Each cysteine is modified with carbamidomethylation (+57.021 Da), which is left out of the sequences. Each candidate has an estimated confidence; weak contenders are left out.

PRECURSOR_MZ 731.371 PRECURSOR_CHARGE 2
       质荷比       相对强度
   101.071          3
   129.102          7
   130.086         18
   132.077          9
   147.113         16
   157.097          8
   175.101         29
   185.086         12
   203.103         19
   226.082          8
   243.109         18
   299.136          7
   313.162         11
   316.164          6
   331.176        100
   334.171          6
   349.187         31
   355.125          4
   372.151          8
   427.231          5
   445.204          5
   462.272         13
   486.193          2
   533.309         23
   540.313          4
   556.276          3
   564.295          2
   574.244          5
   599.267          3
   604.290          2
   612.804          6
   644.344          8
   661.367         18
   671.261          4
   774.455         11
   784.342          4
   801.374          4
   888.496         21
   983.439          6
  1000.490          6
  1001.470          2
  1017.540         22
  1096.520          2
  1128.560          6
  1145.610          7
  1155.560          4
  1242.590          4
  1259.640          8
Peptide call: TTNQENIQAIW(+15.99)K - probable
Mods: oxidation on W11
Intensity explained: 76%
Bonds covered: 9 of 11
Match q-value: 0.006
Order not fixed by the main ion series: N3-Q4
Fragment ions: 147.113 [y1], 349.187 [y2], 462.272 [y3], 533.309 [y4], 661.367 [y5], 774.455 [y6], 888.496 [y7], 1017.540 [y8], 1259.640 [y10], 203.103 [b2], 445.204 [b4], 574.244 [b5], 801.374 [b7], 129.102 [y1-H2O], 130.086 [y1-NH3], 331.176 [y2-H2O], 644.344 [y5-NH3], 1128.560 [y9-NH3], 564.295 [y9-H2O^2], 299.136 [b3-H2O], 671.261 [b6-NH3], 784.342 [b7-NH3], 983.439 [b9-NH3], 1096.520 [b10-NH3], 243.109 [int. NQ], 316.164 [int. IW(+15.99)], 372.151 [int. NQE], 427.231 [int. NIQA], 486.193 [int. NQEN], 101.071 [Imm-Q]

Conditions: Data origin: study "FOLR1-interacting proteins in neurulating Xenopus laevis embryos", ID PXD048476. The sample was sourced from Xenopus laevis. For digestion, trypsin was used. Instrument used: Q Exactive.